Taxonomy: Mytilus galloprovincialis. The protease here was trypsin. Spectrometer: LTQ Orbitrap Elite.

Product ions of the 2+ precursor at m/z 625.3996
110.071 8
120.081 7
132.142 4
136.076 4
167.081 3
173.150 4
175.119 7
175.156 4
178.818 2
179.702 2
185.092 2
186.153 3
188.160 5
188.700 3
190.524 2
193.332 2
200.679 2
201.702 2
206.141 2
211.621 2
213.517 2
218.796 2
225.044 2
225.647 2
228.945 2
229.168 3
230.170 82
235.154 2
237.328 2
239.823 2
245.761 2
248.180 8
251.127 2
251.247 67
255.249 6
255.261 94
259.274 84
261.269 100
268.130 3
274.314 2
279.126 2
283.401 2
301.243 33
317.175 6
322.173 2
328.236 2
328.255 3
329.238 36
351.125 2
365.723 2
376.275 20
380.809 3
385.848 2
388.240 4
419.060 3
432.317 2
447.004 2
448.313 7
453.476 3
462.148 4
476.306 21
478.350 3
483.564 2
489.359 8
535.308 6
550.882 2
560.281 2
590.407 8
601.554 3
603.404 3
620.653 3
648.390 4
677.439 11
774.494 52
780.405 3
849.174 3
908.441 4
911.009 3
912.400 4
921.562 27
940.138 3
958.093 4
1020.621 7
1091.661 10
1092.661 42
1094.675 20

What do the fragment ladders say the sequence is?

The precursor, m/z 625.3996 with charge state 2+, has neutral mass 1248.785 Da.

y fragments, read from the C-terminus, starting with one water and one proton (19.018):
y1 376.275: +357.257 = K(+229.16)
y2 489.359: +113.084 = L/I
y3 590.407: +101.048 = T
y4 677.439: +87.032 = S
y5 774.494: +97.055 = P
y6 921.562: +147.068 = F
From the final y ion to the whole peptide (MH+): 328.23 = V with the terminal +229.16

b-ion ladder, read starting at the N-terminus, from a single proton (1.007):
b1 329.238: +328.231 = V with the terminal +229.16
b2 476.306: +147.068 = F

The peptide that matches is [+229.1629]-VFPSTLK[+229.1629], with a calculated mass of 1248.785 Da. Caveat: nothing in these steps tells L from I.

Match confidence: near certain, 98%
Annotated peaks:
- 376.275: y_1+
- 489.359: y_2+
- 590.407: y_3+
- 677.439: y_4+
- 774.494: y_5+
- 921.562: y_6+
- 329.238: b_1+
- 476.306: b_2+
- 301.243: a_1+
- 448.313: a_2+
- 120.081: immonium F
- 230.170: intact tag